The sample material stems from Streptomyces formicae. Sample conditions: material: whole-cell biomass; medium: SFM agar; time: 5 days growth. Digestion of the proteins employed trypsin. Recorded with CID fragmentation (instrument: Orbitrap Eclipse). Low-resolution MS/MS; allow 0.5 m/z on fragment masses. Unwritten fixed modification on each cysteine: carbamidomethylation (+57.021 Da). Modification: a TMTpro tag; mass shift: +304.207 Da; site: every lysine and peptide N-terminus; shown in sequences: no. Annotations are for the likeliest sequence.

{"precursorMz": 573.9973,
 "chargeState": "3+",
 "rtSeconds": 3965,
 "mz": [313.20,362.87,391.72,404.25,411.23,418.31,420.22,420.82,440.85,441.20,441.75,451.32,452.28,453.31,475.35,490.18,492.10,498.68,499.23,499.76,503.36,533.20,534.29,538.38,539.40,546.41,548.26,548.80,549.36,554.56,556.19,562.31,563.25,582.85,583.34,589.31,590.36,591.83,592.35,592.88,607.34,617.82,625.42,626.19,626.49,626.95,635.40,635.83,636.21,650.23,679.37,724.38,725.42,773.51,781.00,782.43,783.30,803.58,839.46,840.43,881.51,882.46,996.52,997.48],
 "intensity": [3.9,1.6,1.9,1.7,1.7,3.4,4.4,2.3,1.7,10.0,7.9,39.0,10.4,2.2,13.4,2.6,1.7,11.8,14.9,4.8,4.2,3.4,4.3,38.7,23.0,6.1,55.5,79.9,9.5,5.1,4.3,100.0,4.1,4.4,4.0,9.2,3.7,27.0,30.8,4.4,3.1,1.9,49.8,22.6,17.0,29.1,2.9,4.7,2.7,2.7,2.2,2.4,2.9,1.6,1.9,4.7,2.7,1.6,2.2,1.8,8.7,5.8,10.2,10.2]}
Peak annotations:
- 451.32: y1
- 538.38: y2
- 625.42: y3
- 313.20: y3++
- 724.38: y4
- 839.46: y5
- 420.22: y5++
- 418.31: b1
- 725.42: b4
- 782.43: b5
- 881.51: b6
- 441.20: b6++
- 996.52: b7
- 499.23: b7++
- 548.80: b8++
- 591.83: b9++
- 635.40: b10++
- 607.34: y3-H2O
- 582.85: b9-H2O++
- 452.28: y1 M+1
- 783.30: b5 M+1
- 882.46: b6 M+1
Peptide: LSYGGVDVSSK
Confidence in the match: firm, 99%
Molecular formula: C64[13C]14H128N14[15N]4O24
Bond coverage: 8 of 10
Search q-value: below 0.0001
Taxon: Streptomyces formicae
Residues whose order the peaks leave open: S2-G4